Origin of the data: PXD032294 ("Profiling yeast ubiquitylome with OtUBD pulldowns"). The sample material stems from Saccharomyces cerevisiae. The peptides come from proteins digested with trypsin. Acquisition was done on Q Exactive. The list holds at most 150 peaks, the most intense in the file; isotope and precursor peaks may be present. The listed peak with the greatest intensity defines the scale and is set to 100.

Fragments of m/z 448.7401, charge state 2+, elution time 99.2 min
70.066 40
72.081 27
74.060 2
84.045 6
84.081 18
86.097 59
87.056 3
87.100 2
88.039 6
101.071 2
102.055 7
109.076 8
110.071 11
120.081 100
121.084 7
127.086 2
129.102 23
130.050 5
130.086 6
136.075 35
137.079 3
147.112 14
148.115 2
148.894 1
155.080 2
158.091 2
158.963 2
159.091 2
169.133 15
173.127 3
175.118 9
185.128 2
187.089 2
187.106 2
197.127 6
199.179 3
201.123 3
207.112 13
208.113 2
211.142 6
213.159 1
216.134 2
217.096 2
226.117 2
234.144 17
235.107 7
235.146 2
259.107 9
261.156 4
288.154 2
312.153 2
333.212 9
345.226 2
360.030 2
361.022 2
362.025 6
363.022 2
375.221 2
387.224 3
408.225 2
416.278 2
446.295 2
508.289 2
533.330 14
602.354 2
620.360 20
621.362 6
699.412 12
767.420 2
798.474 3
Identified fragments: y_1 147.112, y_2 234.144, y_3 333.212, y_4 446.295, y_5 533.330, y_6 620.360, y_7 767.420, b_1 130.050, y_1-H2O 129.102, y_1-NH3 130.086, y_2-H2O 216.134, y_6-H2O 602.354, b_2-H2O 259.107, a_1 102.055, internal SI-CO 173.127, internal VS 187.106, internal SI 201.123, internal FS-CO 207.112, internal IV 213.159, internal FS-H2O 217.096, internal FS 235.107, internal SSI 288.154, internal SSIV 387.224, imm V 72.081, imm K-NH3 84.081, imm L/I 86.097, imm F 120.081, imm L/I M+1 87.100, imm F M+1 121.084, y_1 M+1 148.115, internal FS-CO M+1 208.113, y_2 M+1 235.146, y_6 M+1 621.362
Peptide candidates:
1) [+42.0106]-SFSSIVSK	99%
Modifications: acetylation on the N-terminus
Calculated monoisotopic mass: 895.4651 Da
Share of listed intensity explained: 65%
From protein: Nicotinamide riboside transporter 1 (NRT1, Q08485)
Residues: 2-9
Species: Saccharomyces cerevisiae
Residues the ladder does not order: none